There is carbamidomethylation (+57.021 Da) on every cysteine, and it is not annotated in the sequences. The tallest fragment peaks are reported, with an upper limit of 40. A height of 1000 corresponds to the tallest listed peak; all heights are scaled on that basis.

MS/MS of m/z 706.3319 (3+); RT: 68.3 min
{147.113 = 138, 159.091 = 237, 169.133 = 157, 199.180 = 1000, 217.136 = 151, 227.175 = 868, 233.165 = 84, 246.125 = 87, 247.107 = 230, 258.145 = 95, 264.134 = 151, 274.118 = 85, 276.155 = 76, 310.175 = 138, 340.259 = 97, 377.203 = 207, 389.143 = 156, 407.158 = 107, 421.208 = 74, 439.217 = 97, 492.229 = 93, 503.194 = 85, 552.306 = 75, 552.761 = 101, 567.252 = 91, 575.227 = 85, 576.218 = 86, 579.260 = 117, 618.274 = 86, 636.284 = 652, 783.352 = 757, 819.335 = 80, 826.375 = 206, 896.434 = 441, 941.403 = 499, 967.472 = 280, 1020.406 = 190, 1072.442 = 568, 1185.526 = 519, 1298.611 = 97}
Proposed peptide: QYDWKDSNLALFGSDTEK, probability 99%
Modified residues: none
Molecular formula: C94H137N23O33
Theoretical neutral mass: 2115.9749 Da
Matched intensity: 44%
Order not shown by the fragments: Q1-D3, W4-L9
Fragment assignments:
783.352  y7
636.284  y6
896.434  y8
967.472  y9
159.091  imm. W
377.203  y3
1020.406  b8-NH3
389.143  b3-H2O
264.134  a2
147.113  y1
579.260  y5
407.158  b3
258.145  y2-H2O
492.229  y4
567.252  b9-NH3++
618.274  y6-H2O
274.118  b2-H2O
575.227  b4-H2O
819.335  b6-NH3
276.155  y2

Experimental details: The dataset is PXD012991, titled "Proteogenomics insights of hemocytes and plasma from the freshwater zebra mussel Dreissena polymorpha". The sample was obtained from Dreissena polymorpha. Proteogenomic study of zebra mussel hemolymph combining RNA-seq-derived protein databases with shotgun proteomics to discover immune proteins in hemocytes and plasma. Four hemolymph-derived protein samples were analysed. The protease here was trypsin. What were the spectra measured on? Q Exactive.